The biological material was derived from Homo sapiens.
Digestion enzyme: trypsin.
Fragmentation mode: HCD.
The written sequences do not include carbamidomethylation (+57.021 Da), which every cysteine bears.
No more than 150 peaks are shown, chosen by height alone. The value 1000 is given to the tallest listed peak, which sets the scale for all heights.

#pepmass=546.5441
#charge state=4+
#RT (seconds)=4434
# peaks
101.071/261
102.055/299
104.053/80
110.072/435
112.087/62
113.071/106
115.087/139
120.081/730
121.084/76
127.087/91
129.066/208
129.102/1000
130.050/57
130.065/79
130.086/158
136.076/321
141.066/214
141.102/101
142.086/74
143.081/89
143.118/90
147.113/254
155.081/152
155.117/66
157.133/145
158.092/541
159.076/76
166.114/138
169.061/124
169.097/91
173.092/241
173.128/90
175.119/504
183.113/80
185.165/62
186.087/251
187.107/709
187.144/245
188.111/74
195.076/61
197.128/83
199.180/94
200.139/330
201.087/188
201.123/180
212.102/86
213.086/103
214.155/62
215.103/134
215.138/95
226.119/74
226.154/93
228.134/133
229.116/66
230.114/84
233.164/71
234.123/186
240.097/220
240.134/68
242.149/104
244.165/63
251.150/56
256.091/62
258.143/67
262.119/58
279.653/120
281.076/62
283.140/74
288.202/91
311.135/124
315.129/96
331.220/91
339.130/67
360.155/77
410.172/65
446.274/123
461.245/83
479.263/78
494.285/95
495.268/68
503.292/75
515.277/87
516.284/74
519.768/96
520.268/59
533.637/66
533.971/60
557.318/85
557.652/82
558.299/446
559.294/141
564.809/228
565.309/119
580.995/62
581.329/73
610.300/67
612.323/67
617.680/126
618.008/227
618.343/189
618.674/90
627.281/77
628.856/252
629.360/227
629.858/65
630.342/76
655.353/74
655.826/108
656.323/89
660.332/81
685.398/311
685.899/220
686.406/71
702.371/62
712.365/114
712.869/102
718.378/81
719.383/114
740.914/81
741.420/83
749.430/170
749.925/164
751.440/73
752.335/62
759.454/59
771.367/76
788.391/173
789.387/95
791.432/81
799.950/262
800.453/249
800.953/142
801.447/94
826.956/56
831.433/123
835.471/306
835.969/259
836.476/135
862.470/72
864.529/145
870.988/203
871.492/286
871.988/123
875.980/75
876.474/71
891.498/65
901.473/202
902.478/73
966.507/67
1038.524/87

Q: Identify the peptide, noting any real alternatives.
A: NAEQAATQLKVQLQEAERR (0.99)

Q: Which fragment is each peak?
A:
* 101.071 = imm(Q)
* 102.055 = imm(E)
* 112.087 = imm(R-NH3)
* 158.092 = a2
* 166.114 = y2²⁺
* 169.061 = b2-NH3
* 175.119 = y1
* 186.087 = b2
* 315.129 = b3
* 331.220 = y2
* 515.277 = y8²⁺
* 519.768 = b10-NH3²⁺
* 520.268 = b10-NH3²⁺ iso1
* 533.637 = y13³⁺
* 533.971 = y13³⁺ iso1
* 557.318 = y14³⁺
* 557.652 = y14³⁺ iso1
* 564.809 = y9²⁺
* 565.309 = y9²⁺ iso1
* 580.995 = y15³⁺
* 581.329 = y15³⁺ iso1
* 628.856 = y10²⁺
* 629.360 = y10²⁺ iso1
* 629.858 = y10²⁺ iso2
* 685.398 = y11²⁺
* 685.899 = y11²⁺ iso1
* 686.406 = y11²⁺ iso2
* 740.914 = y12-NH3²⁺
* 741.420 = y12-NH3²⁺ iso1
* 749.430 = y12²⁺
* 749.925 = y12²⁺ iso1
* 771.367 = y6-NH3
* 791.432 = y13-NH3²⁺
* 799.950 = y13²⁺
* 800.453 = y13²⁺ iso1
* 800.953 = y13²⁺ iso2
* 826.956 = y14-NH3²⁺
* 835.471 = y14²⁺
* 835.969 = y14²⁺ iso1
* 836.476 = y14²⁺ iso2
* 862.470 = y15-NH3²⁺
* 870.988 = y15²⁺
* 871.492 = y15²⁺ iso1
* 871.988 = y15²⁺ iso2
* 1038.524 = b10-NH3